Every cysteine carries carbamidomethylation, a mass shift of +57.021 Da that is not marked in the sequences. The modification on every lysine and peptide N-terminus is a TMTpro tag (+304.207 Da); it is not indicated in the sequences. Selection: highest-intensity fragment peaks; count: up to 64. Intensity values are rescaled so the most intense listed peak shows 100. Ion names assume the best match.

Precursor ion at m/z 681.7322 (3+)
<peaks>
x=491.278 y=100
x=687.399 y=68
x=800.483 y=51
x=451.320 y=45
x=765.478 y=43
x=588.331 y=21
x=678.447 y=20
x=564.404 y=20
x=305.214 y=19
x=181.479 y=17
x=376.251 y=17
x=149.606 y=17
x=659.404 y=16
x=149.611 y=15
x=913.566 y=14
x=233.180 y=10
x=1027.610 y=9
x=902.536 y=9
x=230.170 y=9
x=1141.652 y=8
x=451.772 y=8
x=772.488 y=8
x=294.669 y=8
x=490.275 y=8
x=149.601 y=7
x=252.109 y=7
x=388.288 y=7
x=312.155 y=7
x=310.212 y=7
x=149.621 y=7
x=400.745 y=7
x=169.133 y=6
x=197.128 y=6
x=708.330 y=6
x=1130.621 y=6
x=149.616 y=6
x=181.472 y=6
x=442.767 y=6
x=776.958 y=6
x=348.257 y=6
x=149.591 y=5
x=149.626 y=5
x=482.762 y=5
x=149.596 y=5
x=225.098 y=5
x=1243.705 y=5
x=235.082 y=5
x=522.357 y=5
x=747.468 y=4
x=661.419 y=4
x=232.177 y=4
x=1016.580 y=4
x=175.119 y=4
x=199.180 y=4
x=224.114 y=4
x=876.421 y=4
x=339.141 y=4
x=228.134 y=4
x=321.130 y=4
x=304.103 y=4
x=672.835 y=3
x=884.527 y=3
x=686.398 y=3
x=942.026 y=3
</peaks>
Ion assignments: 451.320 (y1+ +K), 564.404 (y2+ +L), 678.447 (y3+ +N), 765.478 (y4+ +S), 902.536 (y5+ +H), 451.772 (y5++), 1016.580 (y6+ +N), 1130.621 (y7+ +N), 1243.705 (y8+ +L), 776.958 (y11++ +PVL), 376.251 (b1+ +A), 491.278 (b2+ +D), 588.331 (b3+ +P), 687.399 (b4+ +V), 800.483 (b5+ +L), 913.566 (b6+ +L), 1027.610 (b7+ +N), 1141.652 (b8+ +N), 661.419 (y3-NH3+), 747.468 (y4-H2O+), 884.527 (y5-H2O+), 442.767 (y5-H2O++), 348.257 (a1+), 659.404 (a4+), 772.488 (a5+), 169.133 (internal PV-CO), 197.128 (internal PV), 224.114 (internal NH-CO), 225.098 (internal HS), 228.134 (internal LN), 252.109 (internal NH), 310.212 (internal PVL), 312.155 (internal DPV), 321.130 (internal NHS-H2O), 339.141 (internal NHS), 305.214 (tag ion)
Best match: ADPVLLNNHSNLK [99%]
Precursor mass error: -1.1 ppm; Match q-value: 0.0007; Measured neutral mass: 2042.175 Da; Order not shown by the fragments: none

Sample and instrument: Species listed for the study: Homo sapiens and Mus musculus. Conditions of this sample: run type: fraction series; material: hippocampus; tmt channels: wild type and Crbn knockout mice (4 each); fraction: 14. enzyme=trypsin. Acquisition details: instrument Orbitrap Eclipse, fragmentation HCD.